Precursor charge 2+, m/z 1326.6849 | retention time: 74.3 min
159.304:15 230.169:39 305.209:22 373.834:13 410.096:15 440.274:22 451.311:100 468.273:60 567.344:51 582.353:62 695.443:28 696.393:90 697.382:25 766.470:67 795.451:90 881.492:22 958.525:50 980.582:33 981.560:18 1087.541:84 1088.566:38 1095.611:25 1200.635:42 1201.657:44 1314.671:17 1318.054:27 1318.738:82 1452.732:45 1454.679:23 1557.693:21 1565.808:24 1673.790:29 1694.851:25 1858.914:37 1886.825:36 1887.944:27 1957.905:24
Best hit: [+304.2071]-YVEVYEINNEDVDALMK[+304.2071] - 99%
Modifications: a TMTpro tag on the N-terminus and a TMTpro tag on K17 | Theoretical neutral mass: 2651.3650 Da | Precursor error: -3.7 ppm | Bonds covered: 15 of 16 | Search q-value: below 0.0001 | Precursor neutral mass: 2651.355 Da | Order not shown by the fragments: N9-E10
Fragment matches:
  440.274 a1
  451.311 y1
  468.273 b1
  567.344 b2
  582.353 y2
  695.443 y3
  696.393 b3
  766.470 y4
  795.451 b4
  881.492 y5
  958.525 b5
  980.582 y6
  1087.541 b6
  1095.611 y7
  1200.635 b7
  1314.671 b8
  1452.732 y10
  1565.808 y11
  1694.851 y12
  1957.905 b14

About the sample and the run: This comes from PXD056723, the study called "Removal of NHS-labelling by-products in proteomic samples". Species in the dataset: Homo sapiens and Bos taurus. Sample details: strain: Expi293; material: cell line tryptic peptides; treatment: Tris quench. Enzymatic digestion was performed using trypsin. Tandem mass spectra were obtained on Orbitrap Ascend by means of HCD fragmentation.